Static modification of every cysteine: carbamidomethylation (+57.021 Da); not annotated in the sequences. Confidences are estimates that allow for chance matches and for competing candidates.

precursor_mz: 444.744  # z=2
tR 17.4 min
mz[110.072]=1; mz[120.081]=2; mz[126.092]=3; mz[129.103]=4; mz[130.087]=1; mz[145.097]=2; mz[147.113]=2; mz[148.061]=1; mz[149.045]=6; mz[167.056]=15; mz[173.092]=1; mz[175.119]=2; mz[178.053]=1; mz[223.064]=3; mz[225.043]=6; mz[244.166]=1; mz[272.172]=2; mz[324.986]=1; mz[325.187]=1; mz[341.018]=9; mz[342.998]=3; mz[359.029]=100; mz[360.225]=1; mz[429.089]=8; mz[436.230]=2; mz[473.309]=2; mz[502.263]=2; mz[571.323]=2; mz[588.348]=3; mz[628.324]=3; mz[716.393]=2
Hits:
  TATITEPR | 90%
Bonds covered: 4 of 7 | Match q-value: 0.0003 | Protein: 116 kDa U5 small nuclear ribonucleoprotein component (EFTUD2, Q15029) | Location: 562-569 | Measured neutral mass: 887.473 Da | Residues whose order the peaks leave open: T1-A2, T3-I4, T5-E6
Peak annotations:
y4	502.263
y2	272.172
y1	175.119
prec-NH3²⁺	436.230
y6	716.393
a2	145.097
b2	173.092

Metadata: Source species: Homo sapiens. Sample conditions: strain: NB4; material: cells; genotype: BirA* ligase only (control); extract: neutravidin pulldown of biotinylated proteins; method: BioID, label-free DDA, Q Exactive HF-X. For digestion, trypsin was used. The technique used to fragment the peptides was HCD.